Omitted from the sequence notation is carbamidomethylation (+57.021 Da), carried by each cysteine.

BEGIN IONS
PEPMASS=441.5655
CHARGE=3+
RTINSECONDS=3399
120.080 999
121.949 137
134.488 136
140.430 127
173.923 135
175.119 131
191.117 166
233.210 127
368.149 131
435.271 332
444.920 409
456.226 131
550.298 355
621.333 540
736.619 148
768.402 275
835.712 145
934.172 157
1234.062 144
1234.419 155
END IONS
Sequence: AANAGAVFADFLR
Confidence: very high
PTMs: none; Chemical formula: C60H91N17O17; Calculated monoisotopic mass: 1321.6779 Da; Precursor error: -2.4 ppm; Cleavages seen: 5 of 12; From protein: Rab3 GTPase-activating protein catalytic subunit (rbg-1, Q93538); Observed mass: 1321.675 Da
Ions assigned: 120.08 (imm. F), 621.33 (y5), 550.30 (y4), 435.27 (y3), 768.40 (y6), 175.12 (y1)

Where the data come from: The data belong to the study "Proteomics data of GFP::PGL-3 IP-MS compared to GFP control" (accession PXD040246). organism=Caenorhabditis elegans. Conditions of this sample: material: embryos; treatment: heat stress (26 °C); extract: GFP-Trap immunoprecipitation. Proteolytic enzyme: trypsin. MS2 spectra: HCD, acquired on Orbitrap Exploris 480.